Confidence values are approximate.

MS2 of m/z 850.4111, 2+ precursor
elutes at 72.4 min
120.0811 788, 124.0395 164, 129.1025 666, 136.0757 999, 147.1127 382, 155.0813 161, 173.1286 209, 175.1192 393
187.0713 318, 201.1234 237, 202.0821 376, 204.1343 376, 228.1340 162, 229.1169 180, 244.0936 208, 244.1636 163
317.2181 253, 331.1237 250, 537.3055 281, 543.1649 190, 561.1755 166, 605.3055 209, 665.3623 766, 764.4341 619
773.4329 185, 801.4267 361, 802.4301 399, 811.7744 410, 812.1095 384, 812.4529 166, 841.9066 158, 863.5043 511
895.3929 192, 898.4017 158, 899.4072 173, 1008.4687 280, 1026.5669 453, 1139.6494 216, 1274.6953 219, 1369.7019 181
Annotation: y1 +K 147.1127 | y2 +G 204.1343 | y3 +L 317.2181 | y5 +GY 537.3055 | y7 +GA 665.3623 | y8 +V 764.4341 | y9 +V 863.5043 | y10 +Y 1026.5669 | y11 +L 1139.6494 | y13 +N[Deamidated]D 1369.7019 | b3 +SGG 202.0821 | b4 +E 331.1237 | b6 +N[Deamidated]D 561.1755 | y1-H2O 129.1025 | b6-H2O 543.1649 | p-NH3^2 841.9066 | GE internal 187.0713 | DL-CO internal 201.1234 | VGA internal 228.1340 | DL internal 229.1169 | GGE internal 244.0936 | imm Y 136.0757
Proposed peptide: SGGEN[Deamidated]DLYVVGAGYLGK [98%]
Elemental formula: C75H114N18O27; Calculated monoisotopic mass: 1698.8101 Da; Precursor error: -1.4 ppm; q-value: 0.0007; From protein: Contains domains for prephenate dehydrogenase and nucleoside-diphosphate-sugar epimerases (TyrA/WcaG, D7FTF3); Residues: 2-18; Residues the ladder does not order: S1-G3, N5-D6, G11-A12, G13-Y14

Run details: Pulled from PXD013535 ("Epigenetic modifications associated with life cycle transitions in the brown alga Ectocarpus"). Sample species: Ectocarpus siliculosus. The sample: strain: Ec32; material: histones from isolated nuclei; extract: acid-extracted histones, SDS-PAGE gel band, protease digest. Protein digestion was performed with trypsin. Recorded with HCD fragmentation (instrument: Q Exactive HF-X).